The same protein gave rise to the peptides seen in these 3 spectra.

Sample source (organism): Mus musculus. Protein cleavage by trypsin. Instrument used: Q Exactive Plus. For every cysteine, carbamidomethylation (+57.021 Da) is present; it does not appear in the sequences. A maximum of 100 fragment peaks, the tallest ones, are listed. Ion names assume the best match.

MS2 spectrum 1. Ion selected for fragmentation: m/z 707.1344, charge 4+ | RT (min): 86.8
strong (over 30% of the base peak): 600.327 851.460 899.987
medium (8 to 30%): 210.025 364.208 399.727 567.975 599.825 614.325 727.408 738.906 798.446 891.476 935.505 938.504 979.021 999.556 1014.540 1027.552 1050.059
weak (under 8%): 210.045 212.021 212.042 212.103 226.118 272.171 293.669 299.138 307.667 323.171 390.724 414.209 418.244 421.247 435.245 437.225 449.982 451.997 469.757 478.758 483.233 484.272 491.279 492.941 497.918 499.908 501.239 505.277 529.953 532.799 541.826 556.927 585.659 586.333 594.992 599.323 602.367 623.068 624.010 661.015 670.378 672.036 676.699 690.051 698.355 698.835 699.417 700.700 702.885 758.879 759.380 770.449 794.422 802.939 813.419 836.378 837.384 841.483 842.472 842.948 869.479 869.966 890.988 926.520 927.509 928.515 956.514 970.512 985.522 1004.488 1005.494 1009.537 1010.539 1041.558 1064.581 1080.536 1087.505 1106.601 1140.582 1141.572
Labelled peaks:
y17++ 899.987
y17+++ 600.327
y16++ 851.460
b6 614.325
b7 727.408
b11 1027.552
y19++ 979.021
b8++ 399.727
b8 798.446
a11 999.556
y20++ 1014.540
y18++ 935.505
b7++ 364.208
y17-NH3++ 891.476
y21++ 1050.059
b10-H2O 938.504
y16+++ 567.975
y14++ 738.906
b10-H2O++ 469.757
b10 956.514
b9 869.479
b5 501.239
b9++ 435.245
y15++ 802.939
y13++ 670.378
y15-NH3++ 794.422
y17-H2O++ 890.988
a6 586.333
y16-NH3++ 842.948
y18+++ 624.010
b11-H2O++ 505.277
a8 770.449
b6++ 307.667
b5-H2O 483.233
y11++ 541.826
a7 699.417
y19-NH3++ 970.512
b10++ 478.758
a9 841.483
y22++ 1106.601
int(PQ) 226.118
y20+++ 676.699
a10 928.515
y14+++ 492.941
y6 602.367
b4 414.209
int(PPQ) 323.171
b11-H2O M+1 1010.539
y4 418.244
b8-H2O++ 390.724
b11-H2O 1009.537
Proposed peptide: RGAESILAASAPPQHQERPGAVAIGSVR
Assignment confidence: 0.99

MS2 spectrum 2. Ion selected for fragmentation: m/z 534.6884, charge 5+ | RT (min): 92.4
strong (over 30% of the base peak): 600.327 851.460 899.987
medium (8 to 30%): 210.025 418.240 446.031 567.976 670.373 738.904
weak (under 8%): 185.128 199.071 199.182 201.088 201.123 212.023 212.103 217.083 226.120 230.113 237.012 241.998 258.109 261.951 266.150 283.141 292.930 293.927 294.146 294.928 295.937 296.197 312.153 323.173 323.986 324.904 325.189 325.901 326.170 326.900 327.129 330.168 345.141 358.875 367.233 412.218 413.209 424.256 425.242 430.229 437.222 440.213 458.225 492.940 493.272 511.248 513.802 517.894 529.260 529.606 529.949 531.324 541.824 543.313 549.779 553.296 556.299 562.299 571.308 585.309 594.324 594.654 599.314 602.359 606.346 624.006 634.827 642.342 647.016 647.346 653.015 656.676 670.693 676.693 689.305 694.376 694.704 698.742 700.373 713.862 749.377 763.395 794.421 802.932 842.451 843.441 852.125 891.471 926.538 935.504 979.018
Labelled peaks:
y17+++ 600.327
y16++ 851.460
y17++ 899.987
y16+++ 567.976
y14++ 738.904
y4 418.240
y13++ 670.373
y18+++ 624.006
y15++ 802.932
b5-H2O 440.213
b4-H2O 327.129
y20+++ 676.693
y10 926.538
y5 531.324
y18++ 935.504
y19+++ 653.015
int(ES-H2O) 199.071
y11++ 541.824
int(ESI-H2O) 312.153
int(SI) 201.123
a3 230.113
y14+++ M+1 493.272
int(LA) 185.128
b5 458.225
y6 602.359
y17-NH3++ 891.471
int(PGAV) 325.189
b6 571.308
y21+++ 700.373
b3 258.109
b4 345.141
y12++ 606.346
y19++ 979.018
b6-H2O 553.296
a5 430.229
int(ES) 217.083
y14+++ 492.940
b7 642.342
int(PQ) 226.120
a6 543.313
int(PPQ) 323.173
int(ESI) 330.168
int(AE) 201.088
y16-H2O++ 842.451
y15-NH3++ 794.421
int(APP) 266.150
Proposed peptide: GAESILAASAPPQHQERPGAVAIGSVR
Assignment confidence: 0.99

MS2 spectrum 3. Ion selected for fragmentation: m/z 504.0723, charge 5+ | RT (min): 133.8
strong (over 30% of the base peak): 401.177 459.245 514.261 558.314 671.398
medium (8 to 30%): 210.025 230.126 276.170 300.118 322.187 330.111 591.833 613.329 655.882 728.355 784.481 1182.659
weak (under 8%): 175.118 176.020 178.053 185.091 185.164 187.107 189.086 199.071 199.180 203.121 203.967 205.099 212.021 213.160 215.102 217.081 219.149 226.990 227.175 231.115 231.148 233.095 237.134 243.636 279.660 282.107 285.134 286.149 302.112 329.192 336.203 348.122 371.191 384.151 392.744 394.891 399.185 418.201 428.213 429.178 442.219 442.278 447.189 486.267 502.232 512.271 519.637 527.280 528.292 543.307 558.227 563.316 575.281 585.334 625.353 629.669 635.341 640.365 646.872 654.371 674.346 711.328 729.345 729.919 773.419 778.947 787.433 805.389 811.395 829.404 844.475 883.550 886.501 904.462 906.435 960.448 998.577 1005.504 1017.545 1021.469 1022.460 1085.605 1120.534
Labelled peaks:
b3 401.177
b4 514.261
y5 671.398
y4 558.314
y3 459.245
y10 1182.659
b6 728.355
y10++ 591.833
y6 784.481
b5 613.329
int(FK) 276.170
y11++ 655.882
y2 322.187
y3++ 230.126
int(PSD) 300.118
int(DTM-H2O) 330.111
int(DT) 217.081
y1 175.118
y9 1085.605
int(DT-CO) 189.086
int(PSDV) 399.185
int(MV-CO) 203.121
b7 829.404
int(TM-CO) 205.099
y7 883.550
int(VD) 215.102
y13++ 778.947
y4++ 279.660
y8 998.577
a4 486.267
b7-H2O 811.395
y3-NH3 442.219
int(DTM) 348.122
y13+++ 519.637
a5 585.334
int(PSDVL) 512.271
b2 286.149
y6++ 392.744
y5++ 336.203
b3-NH3 384.151
int(VDTM) 447.189
int(TM) 233.095
int(PSDVLL) 625.353
int(MV) 231.115
int(DT-H2O) 199.071
int(VD-CO) 187.107
int(IV-CO) 185.164
int(VH) 237.134
y9++ 543.307
y10+++ 394.891
y16+++ 635.341
y5-NH3 654.371
int(KPSD) 428.213
int(LL) 227.175
y7++ 442.278
y14+++ 563.316
int(HF) 285.134
int(PSD-H2O) 282.107
b6-NH3 711.328
b8 960.448
y11-H2O++ 646.872
int(IV) 213.160
int(PS) 185.091
y14++ 844.475
int(LL-CO) 199.180
Proposed peptide: REDIVDTMVFKPSDVLLVHFR
Assignment confidence: 0.99

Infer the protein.
Ataxin-2-like protein (Atxn2l, Q7TQH0).

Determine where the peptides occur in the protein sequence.
RGAESILAASAPPQHQERPGAVAIGSVR (71-98), GAESILAASAPPQHQERPGAVAIGSVR (72-98), REDIVDTMVFKPSDVLLVHFR (174-194).

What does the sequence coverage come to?
The protein has 1049 residues and they cover 49 of them (5%).